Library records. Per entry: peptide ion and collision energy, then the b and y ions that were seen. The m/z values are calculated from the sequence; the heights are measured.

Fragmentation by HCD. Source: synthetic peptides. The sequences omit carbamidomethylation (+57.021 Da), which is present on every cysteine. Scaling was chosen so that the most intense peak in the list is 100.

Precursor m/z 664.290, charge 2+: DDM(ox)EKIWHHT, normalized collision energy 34
120.066	1	y1
231.061	19	b2
257.124	100	y2
378.097	27	b3
394.183	25	y3
411.224	3	y6(2+)
475.746	5	y7(2+)
507.139	11	b4
536.232	2	b8(2+)
549.263	5	y8(2+)
580.263	20	y4
604.761	7	b9(2+)
606.777	4	y9(2+)
635.234	5	b5
693.347	15	y5
748.318	14	b6
821.442	10	y6
934.398	6	b7
950.484	6	y7
1071.456	18	b8

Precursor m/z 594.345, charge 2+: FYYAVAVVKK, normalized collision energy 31
147.113	12	y1
275.208	14	y2
311.139	63	b2
322.229	1	y6(2+)
374.276	13	y3
439.279	16	y8(2+)
473.345	8	y4
474.202	16	b3
520.811	10	y9(2+)
544.382	26	y5
545.239	8	b4
643.450	30	y6
644.308	2	b5
714.487	52	y7
715.345	4	b6
814.413	2	b7
877.551	100	y8
1040.614	11	y9

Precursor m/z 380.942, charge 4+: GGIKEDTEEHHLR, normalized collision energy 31
115.050	19	b2
175.119	46	y1
213.135	27	y3(2+)
228.134	1	b3
281.664	59	y4(2+)
288.203	49	y2
300.653	1	b6(2+)
307.823	1	y7(3+)
346.185	25	y5(2+)
351.177	2	b7(2+)
356.229	2	b4
410.707	23	y6(2+)
415.698	1	b8(2+)
425.262	100	y3
431.878	59	y10(3+)
461.230	42	y7(2+)
469.572	10	y11(3+)
485.272	9	b5
488.579	9	y12(3+)
518.744	26	y8(2+)
562.321	34	y4
583.265	40	y9(2+)
600.299	10	b6
647.313	26	y10(2+)
691.363	17	y5
701.346	2	b7
820.406	7	y6
921.454	5	y7
1036.481	4	y8
1165.523	2	y9

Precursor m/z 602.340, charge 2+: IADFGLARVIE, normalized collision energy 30
148.060	2	y1
185.128	64	b2
261.145	1	y2
300.155	9	b3
379.232	2	y7(2+)
422.737	2	b8(2+)
472.272	2	b9(2+)
510.280	8	y9(2+)
587.351	5	y5
700.435	3	y6
757.457	28	y7
904.525	8	y8
943.536	2	b9
1019.552	100	y9
1090.589	42	y10

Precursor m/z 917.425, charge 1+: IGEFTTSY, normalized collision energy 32
171.113	38	b2
182.081	12	y1
269.113	47	y2
300.155	100	b3
370.161	11	y3
447.224	21	b4
471.209	8	y4
548.271	9	b5
618.277	3	y5
649.319	4	b6
736.351	2	b7

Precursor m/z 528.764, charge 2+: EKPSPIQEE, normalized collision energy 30
148.060	98	y1
258.145	9	b2
277.103	42	y2
390.716	9	b7(2+)
405.162	36	y3
442.230	19	b4
455.237	14	b8(2+)
518.246	6	y4
615.298	52	y5
652.366	44	b6
780.425	48	b7
799.383	100	y7
909.468	16	b8

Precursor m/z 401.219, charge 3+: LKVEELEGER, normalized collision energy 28
175.119	21	y1
181.095	1	y3(2+)
242.186	8	b2
300.174	4	b5(2+)
302.158	3	y5(2+)
304.162	4	y2
341.255	5	b3
356.716	1	b6(2+)
361.183	100	y3
470.297	5	b4
490.226	94	y4
544.783	9	y9(2+)
599.340	34	b5
603.310	14	y5
712.424	10	b6
732.352	4	y6
861.395	4	y7
960.463	1	y8

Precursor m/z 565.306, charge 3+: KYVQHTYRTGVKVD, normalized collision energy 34
134.045	30	y1
233.113	61	y2
292.166	22	b2
361.208	22	y3
519.293	4	b4
519.783	9	y9(2+)
588.312	48	y10(2+)
589.309	9	b9(2+)
617.820	17	b10(2+)
652.341	26	y11(2+)
656.352	9	b5
667.354	83	b11(2+)
731.402	100	b12(2+)
937.510	9	y8
1038.558	13	y9
1175.617	13	y10

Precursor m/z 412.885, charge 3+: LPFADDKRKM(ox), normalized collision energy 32
166.053	11	y1
211.144	6	b2
289.676	34	y4(2+)
294.148	5	y2
347.189	33	y5(2+)
404.703	17	y6(2+)
440.221	54	y7(2+)
450.249	12	y3
513.755	100	y8(2+)
562.282	51	y9(2+)
578.344	28	y4
693.371	19	y5
808.398	27	y6
879.435	39	y7
1026.504	15	y8

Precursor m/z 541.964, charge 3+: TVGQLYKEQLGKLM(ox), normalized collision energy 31
166.053	23	y1
201.123	39	b2
258.145	3	b3
279.137	14	y2
386.203	3	b4
407.232	4	y3
464.254	20	y4
481.771	8	y8(2+)
499.287	2	b5
563.302	17	y9(2+)
577.338	9	y5
619.844	20	y10(2+)
662.351	3	b6
683.874	4	y11(2+)
705.396	6	y6
712.384	100	y12(2+)
761.919	3	y13(2+)
834.439	9	y7
962.534	7	y8
1125.597	4	y9
1238.681	2	y10

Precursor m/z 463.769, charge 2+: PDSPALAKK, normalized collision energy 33
147.113	100	y1
213.087	87	b2
275.208	35	y2
300.119	42	b3
314.213	10	y6(2+)
346.245	24	y3
357.729	6	y7(2+)
459.329	16	y4
468.209	9	b5
530.366	12	y5
581.293	8	b6
627.419	55	y6
714.451	66	y7
780.425	4	b8
829.478	73	y8

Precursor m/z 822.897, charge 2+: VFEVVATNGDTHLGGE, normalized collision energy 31
148.060	9	y1
247.144	56	b2
376.187	100	b3
475.255	49	b4
512.246	19	y5
574.324	8	b5
613.294	17	y6
785.342	13	y8
899.385	19	y9
1000.433	32	y10
1071.470	47	y11
1170.539	37	y12
1269.607	9	y13
1270.606	8	b12
1398.650	5	y14